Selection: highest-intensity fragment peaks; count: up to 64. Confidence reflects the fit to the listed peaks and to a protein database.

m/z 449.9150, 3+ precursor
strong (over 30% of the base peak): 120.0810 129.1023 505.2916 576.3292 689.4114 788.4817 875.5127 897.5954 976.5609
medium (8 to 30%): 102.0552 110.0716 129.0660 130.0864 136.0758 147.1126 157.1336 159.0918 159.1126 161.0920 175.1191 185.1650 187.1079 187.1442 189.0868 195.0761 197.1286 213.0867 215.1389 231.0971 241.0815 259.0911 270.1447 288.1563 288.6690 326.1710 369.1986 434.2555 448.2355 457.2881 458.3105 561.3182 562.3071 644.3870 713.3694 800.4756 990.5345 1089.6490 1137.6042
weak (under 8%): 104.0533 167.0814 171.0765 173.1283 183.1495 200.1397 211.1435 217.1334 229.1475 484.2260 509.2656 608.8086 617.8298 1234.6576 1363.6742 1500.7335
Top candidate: EEITSVLAAMRK 99%
Modified residues: none | Molecular formula: C57H102N16O19S | Theoretical neutral mass: 1346.7228 Da | Matched intensity: 60% | Cleavages seen: 9 of 11 | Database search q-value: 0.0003 | Protein match: 60S ribosomal protein L36 (NEMVEDRAFT_v1g191823, A7SNU0) | Protein positions: 88-99 | Neutral mass: 1346.723 Da | Order not shown by the fragments: M10-R11
Peak annotations: y1 (147.1126) | y3 (434.2555) | y4 (505.2916) | y5 (576.3292) | y5++ (288.6690) | y6 (689.4114) | y7 (788.4817) | y8 (875.5127) | y9 (976.5609) | y10 (1089.6490) | b2 (259.0911) | y1-H2O (129.1023) | y1-NH3 (130.0864) | b2-H2O (241.0815) | a1 (102.0552) | a2 (231.0971) | internal-SV-CO (159.1126) | internal-TS-CO (161.0920) | internal-TS-H2O (171.0765) | internal-SV (187.1079) | internal-IT-CO (187.1442) | internal-TS (189.0868) | internal-IT-H2O (197.1286) | internal-IT (215.1389) | internal-TSV-H2O (270.1447) | internal-TSV (288.1563) | Imm-M (104.0533)

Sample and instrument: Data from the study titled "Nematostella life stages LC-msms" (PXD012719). The sample material stems from Nematostella vectensis. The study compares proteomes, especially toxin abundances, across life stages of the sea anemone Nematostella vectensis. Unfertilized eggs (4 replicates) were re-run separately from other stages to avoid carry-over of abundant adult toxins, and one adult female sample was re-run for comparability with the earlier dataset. Proteins were proteolysed with trypsin. Instrument = Q Exactive. Fragments with a clear isotope pattern were recalculated as singly charged ions.